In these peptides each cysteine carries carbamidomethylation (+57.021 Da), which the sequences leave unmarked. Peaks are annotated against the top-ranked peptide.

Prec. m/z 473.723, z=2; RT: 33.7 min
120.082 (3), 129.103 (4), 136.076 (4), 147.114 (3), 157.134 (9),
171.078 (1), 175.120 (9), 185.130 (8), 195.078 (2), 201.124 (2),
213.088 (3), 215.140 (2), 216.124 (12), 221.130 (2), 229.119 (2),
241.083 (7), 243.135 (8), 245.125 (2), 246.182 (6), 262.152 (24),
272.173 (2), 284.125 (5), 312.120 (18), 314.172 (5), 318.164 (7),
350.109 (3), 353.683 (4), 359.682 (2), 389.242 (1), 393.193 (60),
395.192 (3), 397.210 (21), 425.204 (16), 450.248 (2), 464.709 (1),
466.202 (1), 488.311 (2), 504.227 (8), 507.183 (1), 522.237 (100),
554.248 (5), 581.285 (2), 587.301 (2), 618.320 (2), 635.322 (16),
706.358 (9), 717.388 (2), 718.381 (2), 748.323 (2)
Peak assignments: 175.120 = y1+ +R | 262.152 = y2+ +S | 393.193 = y3+ +M | 522.237 = y4+ +E | 635.322 = y5+ +L | 318.164 = y5++ | 706.358 = y6+ +A | 353.683 = y6++ | 241.083 = b2+ +(pyro)-QE | 312.120 = b3+ +A | 425.204 = b4+ +L | 554.248 = b5+ +E | 245.125 = y2-NH3+ | 504.227 = y4-H2O+ | 213.088 = a2+ | 284.125 = a3+ | 397.210 = a4+ | 157.134 = int AL-CO | 185.130 = int AL | 215.140 = int LE-CO | 243.135 = int LE | 314.172 = int EAL
Interpretation: (pyro)-QEALEMSR (99%)
Mods: cyclisation to pyroglutamate on the N-terminus
Formula: C38H63N11O15S
Calculated mass: 945.4226 Da
Explained intensity: 83%
Cleavages seen: 6 of 7
Source protein: Mitochondrial disaggregase (CLPB, Q9H078)
Organism: Homo sapiens
Order not shown by the fragments: Q1-E2

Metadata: Source organism: Homo sapiens. Digested with trypsin. The technique used to fragment the peptides was HCD.